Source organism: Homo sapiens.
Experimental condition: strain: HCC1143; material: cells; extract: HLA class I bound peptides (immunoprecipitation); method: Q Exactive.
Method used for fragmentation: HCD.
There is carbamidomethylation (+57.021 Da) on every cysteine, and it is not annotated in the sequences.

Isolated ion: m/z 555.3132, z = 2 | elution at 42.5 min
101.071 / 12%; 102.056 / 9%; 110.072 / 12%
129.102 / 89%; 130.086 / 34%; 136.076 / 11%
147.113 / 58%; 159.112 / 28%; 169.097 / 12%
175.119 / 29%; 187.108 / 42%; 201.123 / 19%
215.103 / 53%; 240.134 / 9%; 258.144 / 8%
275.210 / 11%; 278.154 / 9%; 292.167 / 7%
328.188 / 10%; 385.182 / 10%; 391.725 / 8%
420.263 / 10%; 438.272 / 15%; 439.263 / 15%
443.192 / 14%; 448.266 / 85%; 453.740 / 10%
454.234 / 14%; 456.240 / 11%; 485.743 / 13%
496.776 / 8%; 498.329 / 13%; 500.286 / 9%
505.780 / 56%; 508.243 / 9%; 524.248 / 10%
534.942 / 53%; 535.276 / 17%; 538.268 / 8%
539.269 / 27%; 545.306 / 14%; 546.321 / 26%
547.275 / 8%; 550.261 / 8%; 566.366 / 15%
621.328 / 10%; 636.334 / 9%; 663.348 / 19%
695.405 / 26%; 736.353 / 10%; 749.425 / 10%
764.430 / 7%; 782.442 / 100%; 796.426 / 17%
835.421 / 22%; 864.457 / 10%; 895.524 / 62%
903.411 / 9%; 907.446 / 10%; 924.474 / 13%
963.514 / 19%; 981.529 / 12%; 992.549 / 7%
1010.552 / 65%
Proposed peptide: VDLSEKYKK
How sure: very strong, 99%
Also possible: none
Elemental formula: C50H84N12O16
Theoretical neutral mass: 1108.6128 Da
Precursor mass error: -0.9 ppm
Share of listed intensity explained: 64%
Bond coverage: 8 of 8
Source protein: Matrin-3 (MATR3, P43243)
Residues: 566-574
Precursor neutral mass: 1108.612 Da
What each peak is:
mz,ion
102.056,imm(E)
129.102,y1-H2O
130.086,y1-NH3
136.076,imm(Y)
147.113,y1
187.108,a2
201.123,internal LS
215.103,b2
240.134,internal EK-H2O
258.144,internal EK
275.210,y2
292.167,internal KY
328.188,b3
391.725,y6^2
420.263,y3-H2O
438.272,y3
439.263,y7-H2O^2
448.266,y7^2
496.776,y8-H2O^2
505.780,y8^2
508.243,internal SEKY
566.366,y4
695.405,y5
764.430,y6-H2O
782.442,y6
835.421,b7
895.524,y7
963.514,b8
992.549,y8-H2O
1010.552,y8